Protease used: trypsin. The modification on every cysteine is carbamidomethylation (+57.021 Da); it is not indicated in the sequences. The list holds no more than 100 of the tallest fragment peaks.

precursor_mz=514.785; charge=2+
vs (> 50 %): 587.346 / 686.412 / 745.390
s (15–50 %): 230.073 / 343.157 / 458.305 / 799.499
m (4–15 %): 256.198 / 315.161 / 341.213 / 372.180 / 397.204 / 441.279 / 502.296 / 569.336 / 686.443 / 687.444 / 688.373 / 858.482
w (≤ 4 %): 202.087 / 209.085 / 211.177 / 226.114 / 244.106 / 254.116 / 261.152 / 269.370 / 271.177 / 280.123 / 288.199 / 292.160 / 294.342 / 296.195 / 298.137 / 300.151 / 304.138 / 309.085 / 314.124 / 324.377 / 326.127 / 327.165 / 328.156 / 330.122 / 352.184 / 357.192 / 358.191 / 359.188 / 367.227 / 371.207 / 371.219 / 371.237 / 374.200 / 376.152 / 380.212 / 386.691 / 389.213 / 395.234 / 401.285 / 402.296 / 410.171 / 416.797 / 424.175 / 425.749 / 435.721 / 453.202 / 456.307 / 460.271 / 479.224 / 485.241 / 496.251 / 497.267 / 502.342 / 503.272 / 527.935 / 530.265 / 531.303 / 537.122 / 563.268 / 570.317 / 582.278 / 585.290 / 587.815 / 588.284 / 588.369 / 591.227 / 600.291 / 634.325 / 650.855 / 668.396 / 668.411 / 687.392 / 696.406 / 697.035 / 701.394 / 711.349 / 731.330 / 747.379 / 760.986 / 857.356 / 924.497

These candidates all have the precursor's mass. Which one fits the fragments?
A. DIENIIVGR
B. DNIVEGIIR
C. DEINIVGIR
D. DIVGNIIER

B: DNIVEGIIR. Matched b and y ions: 1 for A, 8 for B, 2 for C and 1 for D.

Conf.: very strong
Labelled peaks: 230.073 [b2+]; 271.177 [y2-NH3+]; 288.199 [y2+]; 300.151 [int EGI]; 315.161 [a3+]; 326.127 [b3-NH3+]; 343.157 [b3+]; 401.285 [y3+]; 441.279 [y4-NH3+]; 458.305 [y4+]; 569.336 [y5-H2O+]; 570.317 [y5-NH3+]; 587.346 [y5+]; 668.411 [y6-H2O+]; 686.412 [y6+]; 799.499 [y7+]